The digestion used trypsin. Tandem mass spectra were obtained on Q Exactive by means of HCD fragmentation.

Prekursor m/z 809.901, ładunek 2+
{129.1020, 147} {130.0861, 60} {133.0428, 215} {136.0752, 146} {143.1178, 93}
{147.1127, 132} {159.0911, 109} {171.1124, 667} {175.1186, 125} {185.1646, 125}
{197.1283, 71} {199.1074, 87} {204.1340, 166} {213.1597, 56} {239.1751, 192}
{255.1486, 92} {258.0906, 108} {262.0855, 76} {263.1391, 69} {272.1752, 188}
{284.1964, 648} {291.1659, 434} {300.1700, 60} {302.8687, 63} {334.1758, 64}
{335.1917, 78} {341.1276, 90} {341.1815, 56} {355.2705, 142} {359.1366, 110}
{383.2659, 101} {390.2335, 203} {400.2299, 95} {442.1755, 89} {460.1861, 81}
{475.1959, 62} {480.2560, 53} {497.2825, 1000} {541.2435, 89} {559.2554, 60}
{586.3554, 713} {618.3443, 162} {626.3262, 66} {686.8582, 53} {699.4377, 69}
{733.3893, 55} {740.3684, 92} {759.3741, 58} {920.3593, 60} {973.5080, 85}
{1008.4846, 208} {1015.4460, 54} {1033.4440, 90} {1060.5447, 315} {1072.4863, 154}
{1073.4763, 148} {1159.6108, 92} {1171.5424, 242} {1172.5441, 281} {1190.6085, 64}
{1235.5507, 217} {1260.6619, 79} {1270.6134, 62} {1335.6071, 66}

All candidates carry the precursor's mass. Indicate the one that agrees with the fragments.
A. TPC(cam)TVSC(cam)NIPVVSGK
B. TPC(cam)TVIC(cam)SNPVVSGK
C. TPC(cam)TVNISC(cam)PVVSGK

Option A: TPC(cam)TVSC(cam)NIPVVSGK.

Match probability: 0.99
Fragment matches: 129.1020 y1-H2O, 130.0861 y1-NH3, 133.0428 C(cam) immonium, 147.1127 y1, 171.1124 a2, 199.1074 b2, 204.1340 y2, 291.1659 y3, 341.1276 b3-H2O, 359.1366 b3, 390.2335 y4, 442.1755 b4-H2O, 460.1861 b4, 475.1959 int(SC(cam)NI), 541.2435 b5-H2O, 559.2554 b5, 586.3554 y6, 699.4377 y7, 759.3741 y14^2, 920.3593 b8, 973.5080 y9, 1033.4440 b9, 1060.5447 y10, 1159.6108 y11, 1260.6619 y12
Looks chimeric with: VALVYGQM(ox)NEPPGAR [z=2] - 175.1186 y1, 284.1964 b3, 383.2659 b4, 400.2299 y4, 497.2825 y5, 626.3262 y6, 740.3684 y7, 1072.4863 y10, 1235.5507 y11